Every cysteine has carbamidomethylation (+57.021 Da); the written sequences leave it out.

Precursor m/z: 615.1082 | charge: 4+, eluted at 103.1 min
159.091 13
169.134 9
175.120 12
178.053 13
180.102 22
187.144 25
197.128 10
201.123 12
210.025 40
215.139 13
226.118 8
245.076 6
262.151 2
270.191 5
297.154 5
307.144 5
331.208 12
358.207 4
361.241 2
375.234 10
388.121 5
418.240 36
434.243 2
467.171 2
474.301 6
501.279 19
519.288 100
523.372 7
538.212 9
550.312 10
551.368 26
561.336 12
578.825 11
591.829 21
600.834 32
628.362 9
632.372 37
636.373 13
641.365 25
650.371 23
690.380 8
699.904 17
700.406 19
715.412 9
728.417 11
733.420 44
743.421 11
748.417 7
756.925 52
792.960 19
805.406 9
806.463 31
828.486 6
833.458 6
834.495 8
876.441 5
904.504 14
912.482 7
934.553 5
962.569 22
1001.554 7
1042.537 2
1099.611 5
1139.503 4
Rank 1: LRAPLPWQHTVVGGVLTLTSVGR
Assignment confidence: secure
Elemental formula: C112H185N33O29
Calculated mass: 2456.4016 Da
Precursor error: +0.9 ppm
Explained intensity: 72%
Backbone bonds with an ion: 17 of 22
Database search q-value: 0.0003
Assigned peaks: 159.091 -> immonium W; 175.120 -> y1; 187.144 -> LT-CO internal; 197.128 -> LT-H2O internal; 201.123 -> TV internal; 215.139 -> LT internal; 270.191 -> b2; 331.208 -> y3; 358.207 -> y7-H2O 2+; 418.240 -> y4; 501.279 -> y5-H2O; 519.288 -> y5; 523.372 -> a5; 550.312 -> b9 2+; 551.368 -> b5; 591.829 -> b10-H2O 2+; 600.834 -> b10 2+; 632.372 -> y6; 641.365 -> b11-H2O 2+; 650.371 -> b11 2+; 699.904 -> b12 2+; 700.406 -> b12 2+ iso1; 715.412 -> y7-H2O; 728.417 -> b13 2+; 733.420 -> y7; 748.417 -> b14-NH3 2+; 756.925 -> b14 2+; 806.463 -> b15 2+; 828.486 -> y8-H2O; 834.495 -> b7; 904.504 -> b17-H2O 2+; 962.569 -> b8; 1001.554 -> y19-H2O 2+; 1099.611 -> b9

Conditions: The biological source of the sample is Salmo salar. Recorded for this sample: material: blood plasma. Digestion was done with trypsin. The experiment used Q Exactive as its mass spectrometer.